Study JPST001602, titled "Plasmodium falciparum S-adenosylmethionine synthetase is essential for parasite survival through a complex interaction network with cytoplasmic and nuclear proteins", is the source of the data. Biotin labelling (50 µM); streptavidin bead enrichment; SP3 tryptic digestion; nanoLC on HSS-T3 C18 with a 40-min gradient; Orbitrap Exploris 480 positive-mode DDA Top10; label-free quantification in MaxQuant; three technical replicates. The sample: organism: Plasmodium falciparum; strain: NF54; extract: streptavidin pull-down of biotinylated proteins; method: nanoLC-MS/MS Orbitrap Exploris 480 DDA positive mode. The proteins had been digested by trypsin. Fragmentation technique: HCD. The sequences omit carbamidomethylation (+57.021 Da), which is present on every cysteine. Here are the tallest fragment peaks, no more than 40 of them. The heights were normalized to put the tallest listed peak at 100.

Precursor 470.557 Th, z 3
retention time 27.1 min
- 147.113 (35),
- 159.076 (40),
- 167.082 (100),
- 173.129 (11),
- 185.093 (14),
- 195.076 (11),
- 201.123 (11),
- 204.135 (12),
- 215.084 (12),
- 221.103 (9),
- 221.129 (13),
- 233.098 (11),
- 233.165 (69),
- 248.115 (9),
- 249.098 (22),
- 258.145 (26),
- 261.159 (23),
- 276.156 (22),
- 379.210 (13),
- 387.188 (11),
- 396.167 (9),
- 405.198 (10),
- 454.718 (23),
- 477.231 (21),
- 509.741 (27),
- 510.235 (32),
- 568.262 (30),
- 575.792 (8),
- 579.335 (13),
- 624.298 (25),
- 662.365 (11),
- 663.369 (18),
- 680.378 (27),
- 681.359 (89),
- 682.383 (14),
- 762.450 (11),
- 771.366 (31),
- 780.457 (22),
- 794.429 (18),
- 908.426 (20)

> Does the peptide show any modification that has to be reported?
No, there is none to report.

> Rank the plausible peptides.
EMLQHFFSNEK
Match probability: 99%

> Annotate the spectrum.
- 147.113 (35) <y1>,
- 159.076 (40) <?>,
- 167.082 (100) <?>,
- 173.129 (11) <?>,
- 185.093 (14) <?>,
- 195.076 (11) <?>,
- 201.123 (11) <?>,
- 204.135 (12) <?>,
- 215.084 (12) <?>,
- 221.103 (9) <?>,
- 221.129 (13) <?>,
- 233.098 (11) <a2>,
- 233.165 (69) <?>,
- 248.115 (9) <?>,
- 249.098 (22) <?>,
- 258.145 (26) <y2-H2O>,
- 261.159 (23) <?>,
- 276.156 (22) <y2>,
- 379.210 (13) <LQH internal>,
- 387.188 (11) <?>,
- 396.167 (9) <?>,
- 405.198 (10) <?>,
- 454.718 (23) <y7++>,
- 477.231 (21) <y4>,
- 509.741 (27) <y8-H2O++>,
- 510.235 (32) <y8-NH3++>,
- 568.262 (30) <?>,
- 575.792 (8) <?>,
- 579.335 (13) <?>,
- 624.298 (25) <y5>,
- 662.365 (11) <?>,
- 663.369 (18) <?>,
- 680.378 (27) <?>,
- 681.359 (89) <?>,
- 682.383 (14) <?>,
- 762.450 (11) <?>,
- 771.366 (31) <y6>,
- 780.457 (22) <?>,
- 794.429 (18) <?>,
- 908.426 (20) <y7>